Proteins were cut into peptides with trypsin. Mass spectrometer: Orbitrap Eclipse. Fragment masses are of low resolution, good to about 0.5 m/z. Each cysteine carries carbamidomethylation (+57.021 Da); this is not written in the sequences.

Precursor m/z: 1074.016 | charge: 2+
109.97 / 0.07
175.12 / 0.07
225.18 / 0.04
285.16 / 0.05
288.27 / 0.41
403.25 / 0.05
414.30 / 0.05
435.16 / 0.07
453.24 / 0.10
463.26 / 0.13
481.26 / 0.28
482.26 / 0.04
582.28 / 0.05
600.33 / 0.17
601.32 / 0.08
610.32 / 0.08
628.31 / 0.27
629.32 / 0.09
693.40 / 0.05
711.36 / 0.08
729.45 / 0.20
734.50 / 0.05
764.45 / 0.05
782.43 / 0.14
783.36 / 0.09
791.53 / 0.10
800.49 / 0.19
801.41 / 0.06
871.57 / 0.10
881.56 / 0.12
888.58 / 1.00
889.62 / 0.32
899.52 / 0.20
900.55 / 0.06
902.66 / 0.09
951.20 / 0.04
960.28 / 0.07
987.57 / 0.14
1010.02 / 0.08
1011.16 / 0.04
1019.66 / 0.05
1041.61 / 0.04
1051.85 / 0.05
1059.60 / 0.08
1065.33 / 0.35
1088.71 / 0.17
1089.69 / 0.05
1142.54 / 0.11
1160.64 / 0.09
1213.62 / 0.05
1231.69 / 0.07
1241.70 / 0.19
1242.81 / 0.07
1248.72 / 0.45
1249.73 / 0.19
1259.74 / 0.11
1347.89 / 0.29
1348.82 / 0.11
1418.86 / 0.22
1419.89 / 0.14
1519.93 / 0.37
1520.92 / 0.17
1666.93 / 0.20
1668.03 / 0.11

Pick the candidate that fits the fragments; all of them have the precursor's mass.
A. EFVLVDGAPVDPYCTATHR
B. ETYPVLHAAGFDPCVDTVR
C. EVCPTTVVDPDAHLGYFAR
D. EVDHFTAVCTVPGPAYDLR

Option D, EVDHFTAVCTVPGPAYDLR. A count of matched b and y ions gives 3 for A, 1 for B, 5 for C and 23 for D.

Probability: 99%
Fragment matches: 175.12 [y1], 288.27 [y2], 403.25 [y3], 734.50 [y6], 791.53 [y7], 888.58 [y8], 987.57 [y9], 1088.71 [y10], 1248.72 [y11], 1347.89 [y12], 1418.86 [y13], 1519.93 [y14], 1666.93 [y15], 902.66 [y16²⁺], 960.28 [y17²⁺], 481.26 [b4], 628.31 [b5], 729.45 [b6], 800.49 [b7], 899.52 [b8], 1059.60 [b9], 1160.64 [b10], 1259.74 [b11], 951.20 [y17-H2O²⁺], 463.26 [b4-H2O], 610.32 [b5-H2O], 711.36 [b6-H2O], 782.43 [b7-H2O], 881.56 [b8-H2O], 1041.61 [b9-H2O], 1142.54 [b10-H2O], 1241.70 [b11-H2O], 453.24 [a4], 600.33 [a5], 871.57 [a8 or y8-NH3], 1065.33 [precursor-H2O²⁺], 482.26 [b4 isotope], 629.32 [b5 isotope], 783.36 [b7-H2O isotope], 801.41 [b7 isotope], 889.62 [y8 isotope], 900.55 [b8 isotope], 1089.69 [y10 isotope], 1242.81 [b11-H2O isotope], 1249.73 [y11 isotope], 1348.82 [y12 isotope], 1419.89 [y13 isotope], 1520.92 [y14 isotope], 1668.03 [y15 isotope]